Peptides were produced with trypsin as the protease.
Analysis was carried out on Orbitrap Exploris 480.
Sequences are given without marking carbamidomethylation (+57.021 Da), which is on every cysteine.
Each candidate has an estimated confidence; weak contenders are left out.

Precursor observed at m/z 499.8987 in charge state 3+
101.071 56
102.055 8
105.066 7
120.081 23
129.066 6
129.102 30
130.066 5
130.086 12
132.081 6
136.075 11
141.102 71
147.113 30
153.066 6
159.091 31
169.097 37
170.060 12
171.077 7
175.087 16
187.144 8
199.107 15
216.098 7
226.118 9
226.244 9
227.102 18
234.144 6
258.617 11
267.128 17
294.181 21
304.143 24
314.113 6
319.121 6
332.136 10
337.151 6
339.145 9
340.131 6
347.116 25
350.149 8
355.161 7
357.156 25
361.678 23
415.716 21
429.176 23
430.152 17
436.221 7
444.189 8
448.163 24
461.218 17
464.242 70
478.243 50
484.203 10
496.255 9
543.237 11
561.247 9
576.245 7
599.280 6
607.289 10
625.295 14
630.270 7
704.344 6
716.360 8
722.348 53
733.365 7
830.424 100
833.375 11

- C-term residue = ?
  Lysine (K).

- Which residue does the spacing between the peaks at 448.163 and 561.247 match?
  The gap equals 113.084 and corresponds to leucine or isoleucine (L/I), which has a residue mass of 113.084.

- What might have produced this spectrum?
  #1 WCTISQPEW(+15.99)FK, high, 90%

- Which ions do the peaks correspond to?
  imm(Q) at 101.071, imm(E) at 102.055, imm(F) at 120.081, y1-H2O at 129.102, y1-NH3 at 130.086, y1 at 147.113, imm(W) at 159.091, y2 at 294.181, y4-H2O++ at 304.143, a2 at 319.121, internal QPE-H2O at 337.151, b2 at 347.116, internal QPE at 355.161, y5++ at 361.678, internal PEW(+15.99) at 429.176, b3-H2O at 430.152, b3 at 448.163, y3-H2O at 478.243, y3 at 496.255, b4-H2O at 543.237, b4 at 561.247, internal PEW(+15.99)F at 576.245, y4-H2O at 607.289, y4 at 625.295, b5-H2O at 630.270, y5-H2O at 704.344, y5 at 722.348, y6-NH3 at 833.375

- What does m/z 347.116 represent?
  m/z 347.116 = b2; the first 2 residues (WC), charge 1+.